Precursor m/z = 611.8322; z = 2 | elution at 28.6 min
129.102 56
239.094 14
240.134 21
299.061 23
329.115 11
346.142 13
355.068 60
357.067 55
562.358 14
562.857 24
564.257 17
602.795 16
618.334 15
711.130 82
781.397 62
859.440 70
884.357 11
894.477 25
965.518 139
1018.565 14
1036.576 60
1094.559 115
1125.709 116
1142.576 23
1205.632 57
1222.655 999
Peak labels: 618.334 (y4); 781.397 (y5); 894.477 (y6); 965.518 (y7); 1094.559 (y8); 1018.565 (b8); 240.134 (b2-H2O); 1222.655 (precursor)
Match: KEAIYKERW
Match confidence: 99%
Modified residues: none | Molecular formula: C57H87N15O15 | Calculated monoisotopic mass: 1221.6506 Da | Intensity explained: 66% | Observed mass: 1221.650 Da | Residues whose order the peaks leave open: K6-R8

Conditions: Sample from Homo sapiens. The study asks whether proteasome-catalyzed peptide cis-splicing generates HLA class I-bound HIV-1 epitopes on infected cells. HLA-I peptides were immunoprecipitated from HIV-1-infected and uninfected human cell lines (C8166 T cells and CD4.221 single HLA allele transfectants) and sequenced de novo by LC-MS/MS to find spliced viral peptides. Recorded for this sample: strain: C8166; material: T cell line cells; treatment: HIV-1 IIIB infection; extract: HLA class I-bound peptides (W6/32 immunoprecipitation). Protease digestion: not performed. Spectra were acquired on Orbitrap Fusion Lumos.